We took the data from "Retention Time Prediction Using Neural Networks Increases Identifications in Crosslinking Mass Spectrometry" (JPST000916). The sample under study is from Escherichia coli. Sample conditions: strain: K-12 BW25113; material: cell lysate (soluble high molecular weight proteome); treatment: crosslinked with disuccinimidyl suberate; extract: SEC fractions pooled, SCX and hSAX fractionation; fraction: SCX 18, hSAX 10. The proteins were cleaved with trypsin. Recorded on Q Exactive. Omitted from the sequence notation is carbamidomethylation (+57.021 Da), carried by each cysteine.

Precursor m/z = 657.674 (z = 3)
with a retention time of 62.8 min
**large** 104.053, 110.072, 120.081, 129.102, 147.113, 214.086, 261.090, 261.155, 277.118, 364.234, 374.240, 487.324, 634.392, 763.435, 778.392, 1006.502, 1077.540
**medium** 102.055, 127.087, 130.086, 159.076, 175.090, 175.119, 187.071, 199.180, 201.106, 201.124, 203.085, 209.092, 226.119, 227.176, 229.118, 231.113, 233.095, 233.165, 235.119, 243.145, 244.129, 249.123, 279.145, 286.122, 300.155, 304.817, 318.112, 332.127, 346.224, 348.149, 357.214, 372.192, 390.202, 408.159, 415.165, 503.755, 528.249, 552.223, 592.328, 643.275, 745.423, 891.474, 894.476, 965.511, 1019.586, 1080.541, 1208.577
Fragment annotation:
261.155,y2
364.234,b3
110.072,imm. H
120.081,imm. F
778.392,b7
129.102,y1-H2O
104.053,imm. M
634.392,y5
763.435,y6
374.240,y3
1077.540,b10
1006.502,b9
261.090,int. ME
147.113,y1
277.118,int. EF
487.324,y4
415.165,int. PMGE
894.476,y7
244.129,y2-NH3
229.118,int. ID
199.180,a2
643.275,int. PMGEID
235.119,int. HP
130.086,y1-NH3
408.159,int. MEF
390.202,int. EFL
249.123,int. EF-CO
233.095,int. ME-CO
175.090,int. AM-CO
187.071,int. GE
891.474,b8
1080.541,y9
203.085,int. AM
102.055,imm. E
503.755,b9++
243.145,y2-H2O
346.224,b3-H2O
227.176,b2
159.076,int. GE-CO
318.112,int. MGE
286.122,int. PMG
745.423,y6-H2O
965.511,y8
592.328,b5
1208.577,b11
332.127,int. AME
372.192,int. EFL-H2O
357.214,y3-NH3
300.155,int. GEI
528.249,int. PMGEI
201.124,int. ID-CO
Putative peptide: IIHPMGEIDAMEFLINK - almost certain, 99%
Elemental formula: C89H143N21O25S2; Monoisotopic mass: 1970.0005 Da; Share of listed intensity explained: 87%; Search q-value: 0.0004; Protein: Transcription termination factor Rho (rho, P0AG32); Position in protein: 386-402; Species: Escherichia coli; Neutral mass: 1970.000 Da